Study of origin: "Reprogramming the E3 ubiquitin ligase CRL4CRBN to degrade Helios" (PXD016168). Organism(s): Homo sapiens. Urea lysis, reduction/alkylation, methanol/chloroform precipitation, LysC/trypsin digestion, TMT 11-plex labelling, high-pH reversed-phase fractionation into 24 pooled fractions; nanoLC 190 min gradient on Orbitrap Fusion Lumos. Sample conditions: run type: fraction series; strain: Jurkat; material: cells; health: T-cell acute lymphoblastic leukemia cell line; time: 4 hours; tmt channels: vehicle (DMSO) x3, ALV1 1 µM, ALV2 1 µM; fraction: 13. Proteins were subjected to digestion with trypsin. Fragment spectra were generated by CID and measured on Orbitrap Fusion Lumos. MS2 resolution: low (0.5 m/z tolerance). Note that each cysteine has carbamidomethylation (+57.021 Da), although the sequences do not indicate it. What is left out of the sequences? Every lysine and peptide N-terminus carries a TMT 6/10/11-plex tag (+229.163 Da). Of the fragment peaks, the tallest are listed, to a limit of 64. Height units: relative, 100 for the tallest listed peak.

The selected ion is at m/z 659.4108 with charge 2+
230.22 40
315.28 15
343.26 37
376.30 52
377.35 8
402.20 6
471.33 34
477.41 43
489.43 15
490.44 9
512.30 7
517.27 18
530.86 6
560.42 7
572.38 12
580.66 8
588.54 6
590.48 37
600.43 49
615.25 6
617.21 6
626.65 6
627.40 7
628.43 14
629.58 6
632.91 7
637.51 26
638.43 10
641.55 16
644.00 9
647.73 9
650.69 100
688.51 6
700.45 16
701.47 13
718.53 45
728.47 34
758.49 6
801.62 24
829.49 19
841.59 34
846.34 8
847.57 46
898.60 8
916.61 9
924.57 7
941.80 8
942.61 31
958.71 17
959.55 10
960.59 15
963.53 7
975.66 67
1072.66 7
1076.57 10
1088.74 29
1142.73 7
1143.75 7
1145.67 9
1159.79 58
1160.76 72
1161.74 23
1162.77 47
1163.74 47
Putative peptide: IQEQITK 60%; alternatively LQEQLTK 40%
The I/L forms fit the peaks equally well.
Peaks accounted for for the first candidate: 315.28 a1, 343.26 b1, 376.30 y1, 377.35 y1 isotope, 471.33 b2, 477.41 y2, 572.38 a3, 590.48 y3, 600.43 b3, 650.69 precursor-H2O^2+, 700.45 a4 or y4-H2O, 718.53 y4, 728.47 b4, 829.49 y5-H2O, 841.59 b5, 847.57 y5, 924.57 b6-H2O, 942.61 b6, 975.66 y6